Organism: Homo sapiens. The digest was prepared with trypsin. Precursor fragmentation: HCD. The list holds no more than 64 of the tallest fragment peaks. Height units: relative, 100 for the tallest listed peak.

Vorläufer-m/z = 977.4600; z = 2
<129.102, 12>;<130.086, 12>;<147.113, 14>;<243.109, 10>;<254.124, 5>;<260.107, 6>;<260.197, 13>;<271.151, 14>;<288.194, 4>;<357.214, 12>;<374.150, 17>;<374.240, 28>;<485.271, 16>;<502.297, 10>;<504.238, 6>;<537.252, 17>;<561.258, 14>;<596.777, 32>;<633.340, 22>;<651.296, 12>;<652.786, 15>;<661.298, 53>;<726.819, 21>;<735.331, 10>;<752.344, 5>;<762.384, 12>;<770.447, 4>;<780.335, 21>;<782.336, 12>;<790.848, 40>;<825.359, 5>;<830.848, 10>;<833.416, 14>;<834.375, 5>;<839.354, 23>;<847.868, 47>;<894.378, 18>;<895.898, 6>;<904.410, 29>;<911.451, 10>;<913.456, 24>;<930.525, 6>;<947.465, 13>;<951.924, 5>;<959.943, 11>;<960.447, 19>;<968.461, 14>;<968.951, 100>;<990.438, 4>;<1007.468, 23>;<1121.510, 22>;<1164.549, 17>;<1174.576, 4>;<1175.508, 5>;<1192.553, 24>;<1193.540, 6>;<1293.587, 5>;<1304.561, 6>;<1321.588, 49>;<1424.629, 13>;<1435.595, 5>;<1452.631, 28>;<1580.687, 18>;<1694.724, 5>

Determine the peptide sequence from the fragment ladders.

For precursor m/z 977.4600 and charge 2+: neutral mass 1952.905 Da.

In the y series, reading runs from the C-terminus and begins at water plus a proton (19.018):
y1 147.113: +128.095 = K
y2 260.197: +113.084 = L/I
y3 374.240: +114.043 = N
y4 502.297: +128.057 = Q
y5 633.340: +131.043 = M
y6 762.384: +129.044 = E
y7 833.416: +71.032 = A
y8 947.465: +114.049 = N
Intact peptide (MH+) less the final y ion: 1006.45 = a gap, not read here

The b-ion series, read from the N-terminus, with a start of 1.007 (one proton):
b2 271.151: +270.144 = a gap consistent with N + R
b4 537.252: +266.101 = a gap consistent with E + H
b5 651.296: +114.044 = N
b6 780.335: +129.039 = E
b7 894.378: +114.043 = N
b8 1007.468: +113.090 = L/I
b9 1121.510: +114.042 = N
b10 1192.553: +71.043 = A
b11 1321.588: +129.035 = E
b12 1452.631: +131.043 = M
b13 1580.687: +128.056 = Q
b14 1694.724: +114.037 = N
Remainder from the last b ion to MH+ minus water: 241.18 = a gap consistent with K + L/I

The steps fix (270.144 Da)(266.101 Da)NENLNAEMQNLK, where a mass stands for residues that they leave open. Any L could be I.

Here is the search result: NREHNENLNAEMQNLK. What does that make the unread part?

270.144: NR, 270.144 by calculation
266.101: EH, 266.102 by calculation
The whole peptide comes to 1952.912 Da, against 1952.905 measured.

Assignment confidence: 99%
Labelled peaks:
m/z 129.10: y1-H2O
m/z 130.09: y1-NH3
m/z 147.11: y1
m/z 243.11: internal QN
m/z 254.12: b2-NH3
m/z 260.11: internal MQ
m/z 260.20: y2
m/z 271.15: b2
m/z 357.21: y3-NH3
m/z 374.15: internal MQN
m/z 374.24: y3
m/z 485.27: y4-NH3
m/z 502.30: y4
m/z 504.24: b8²⁺
m/z 537.25: b4
m/z 561.26: b9²⁺
m/z 596.78: b10²⁺
m/z 633.34: y5
m/z 651.30: b5
m/z 652.79: b11-NH3²⁺
m/z 661.30: b11²⁺
m/z 726.82: b12²⁺
m/z 752.34: a6
m/z 762.38: y6
m/z 780.34: b6
m/z 782.34: b13-NH3²⁺
m/z 790.85: b13²⁺
m/z 833.42: y7
m/z 839.35: b14-NH3²⁺
m/z 847.87: b14²⁺
m/z 894.38: b7
m/z 895.90: b15-NH3²⁺
m/z 904.41: b15²⁺
m/z 947.47: y8
m/z 968.46: prec-H2O²⁺
m/z 968.95: prec-NH3²⁺
m/z 990.44: b8-NH3
m/z 1007.47: b8
m/z 1121.51: b9
m/z 1164.55: a10
m/z 1175.51: b10-NH3
m/z 1192.55: b10
m/z 1293.59: a11
m/z 1304.56: b11-NH3
m/z 1321.59: b11
m/z 1424.63: a12
m/z 1435.60: b12-NH3
m/z 1452.63: b12
m/z 1580.69: b13
m/z 1694.72: b14